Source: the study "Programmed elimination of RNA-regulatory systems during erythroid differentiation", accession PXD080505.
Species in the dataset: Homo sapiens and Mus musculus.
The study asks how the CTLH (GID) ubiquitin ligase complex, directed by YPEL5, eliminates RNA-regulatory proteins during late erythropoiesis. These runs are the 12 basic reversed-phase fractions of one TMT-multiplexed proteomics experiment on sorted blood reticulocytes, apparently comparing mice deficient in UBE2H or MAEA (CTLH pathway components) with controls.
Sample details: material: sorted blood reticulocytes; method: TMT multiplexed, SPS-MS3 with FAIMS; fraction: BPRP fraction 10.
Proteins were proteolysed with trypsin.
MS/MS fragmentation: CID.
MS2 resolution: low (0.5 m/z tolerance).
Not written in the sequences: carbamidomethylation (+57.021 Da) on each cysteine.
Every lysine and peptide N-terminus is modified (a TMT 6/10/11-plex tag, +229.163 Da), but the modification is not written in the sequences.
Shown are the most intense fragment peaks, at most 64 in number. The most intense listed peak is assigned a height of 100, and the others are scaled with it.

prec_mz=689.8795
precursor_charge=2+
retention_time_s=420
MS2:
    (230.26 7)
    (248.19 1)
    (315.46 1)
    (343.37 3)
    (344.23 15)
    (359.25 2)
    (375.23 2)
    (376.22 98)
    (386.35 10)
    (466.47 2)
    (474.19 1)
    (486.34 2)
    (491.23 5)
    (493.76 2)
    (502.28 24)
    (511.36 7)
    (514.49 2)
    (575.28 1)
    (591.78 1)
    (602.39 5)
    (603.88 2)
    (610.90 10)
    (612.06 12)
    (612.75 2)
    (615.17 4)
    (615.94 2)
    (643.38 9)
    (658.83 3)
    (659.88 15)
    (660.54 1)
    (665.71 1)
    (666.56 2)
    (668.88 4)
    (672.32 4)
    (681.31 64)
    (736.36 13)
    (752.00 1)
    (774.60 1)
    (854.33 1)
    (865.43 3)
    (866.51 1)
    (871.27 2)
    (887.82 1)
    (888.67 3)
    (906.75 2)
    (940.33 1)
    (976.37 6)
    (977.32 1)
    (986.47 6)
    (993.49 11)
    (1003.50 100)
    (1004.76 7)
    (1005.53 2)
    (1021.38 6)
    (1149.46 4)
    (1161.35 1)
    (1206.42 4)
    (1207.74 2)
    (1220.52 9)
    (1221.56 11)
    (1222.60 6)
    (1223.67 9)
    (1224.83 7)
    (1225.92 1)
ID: RQEMNDK, probability 98%
Chemical formula: C51[13C]8H101N15[15N]2O18S
Theoretical neutral mass: 1377.7440 Da
Precursor error: +0.3 ppm
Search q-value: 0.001
From protein: Spectrin beta chain, erythrocytic (Sptb, P15508)
Protein's organism: Mus musculus
Measured neutral mass: 1377.744 Da
Stretches of unproven order: M4-N5
Peak assignments: {"376.22": "y1", "386.35": "b1", "491.23": "y2", "502.28": "b6^2", "643.38": "b3", "681.31": "prec-18^2", "736.36": "y4", "865.43": "y5", "866.51": "y5 13C", "976.37": "y6-17", "977.32": "y6-17 13C", "986.47": "b6-17", "993.49": "y6", "1003.50": "b6"}